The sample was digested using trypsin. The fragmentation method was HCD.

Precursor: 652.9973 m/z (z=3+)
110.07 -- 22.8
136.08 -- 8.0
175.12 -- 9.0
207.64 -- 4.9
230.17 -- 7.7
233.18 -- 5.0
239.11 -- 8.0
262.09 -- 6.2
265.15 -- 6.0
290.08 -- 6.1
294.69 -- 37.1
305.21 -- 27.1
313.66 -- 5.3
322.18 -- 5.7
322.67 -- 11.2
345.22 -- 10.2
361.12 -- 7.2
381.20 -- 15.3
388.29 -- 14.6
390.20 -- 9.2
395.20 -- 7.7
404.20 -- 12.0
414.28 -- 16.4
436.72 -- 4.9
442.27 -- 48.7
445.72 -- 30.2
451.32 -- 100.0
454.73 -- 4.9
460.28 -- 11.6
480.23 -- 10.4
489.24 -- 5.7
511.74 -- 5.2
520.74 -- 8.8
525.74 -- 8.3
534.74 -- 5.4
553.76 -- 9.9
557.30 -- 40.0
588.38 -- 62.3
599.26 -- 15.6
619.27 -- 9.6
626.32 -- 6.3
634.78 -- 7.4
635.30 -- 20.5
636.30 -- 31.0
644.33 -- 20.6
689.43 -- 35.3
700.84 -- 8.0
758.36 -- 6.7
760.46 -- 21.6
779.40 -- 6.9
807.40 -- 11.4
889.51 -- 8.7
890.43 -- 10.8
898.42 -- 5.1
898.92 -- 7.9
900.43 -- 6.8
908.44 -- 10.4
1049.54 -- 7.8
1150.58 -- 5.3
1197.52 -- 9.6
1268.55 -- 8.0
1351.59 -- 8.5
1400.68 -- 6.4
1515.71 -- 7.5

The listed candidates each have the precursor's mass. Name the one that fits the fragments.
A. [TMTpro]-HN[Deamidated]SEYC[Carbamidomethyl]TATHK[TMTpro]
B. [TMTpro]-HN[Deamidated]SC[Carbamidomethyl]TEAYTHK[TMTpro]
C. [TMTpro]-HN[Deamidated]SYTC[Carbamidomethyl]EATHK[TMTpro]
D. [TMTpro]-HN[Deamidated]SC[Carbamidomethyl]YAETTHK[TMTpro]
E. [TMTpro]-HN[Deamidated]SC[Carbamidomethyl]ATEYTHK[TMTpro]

Option C: [TMTpro]-HN[Deamidated]SYTC[Carbamidomethyl]EATHK[TMTpro].

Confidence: near certain, 99%
Peak assignments: 451.32 is y1 | 588.38 is y2 | 294.69 is y2++ | 689.43 is y3 | 345.22 is y3++ | 760.46 is y4 | 889.51 is y5 | 1049.54 is y6 | 1150.58 is y7 | 1400.68 is y9 | 700.84 is y9++ | 1515.71 is y10 | 758.36 is y10++ | 442.27 is b1 | 557.30 is b2 | 644.33 is b3 | 322.67 is b3++ | 807.40 is b4 | 404.20 is b4++ | 908.44 is b5 | 454.73 is b5++ | 534.74 is b6++ | 1197.52 is b7 | 599.26 is b7++ | 1268.55 is b8 | 634.78 is b8++ | 626.32 is b3-H2O | 313.66 is b3-H2O++ | 395.20 is b4-H2O++ | 890.43 is b5-H2O | 445.72 is b5-H2O++ | 525.74 is b6-H2O++ | 1351.59 is b9-H2O | 414.28 is a1 | 779.40 is a4 | 239.11 is internal-TH | 262.09 is internal-TC[Carbamidomethyl] | 290.08 is internal-C[Carbamidomethyl]E | 361.12 is internal-C[Carbamidomethyl]EA | 110.07 is imm H | 136.08 is imm Y | 305.21 is whole tag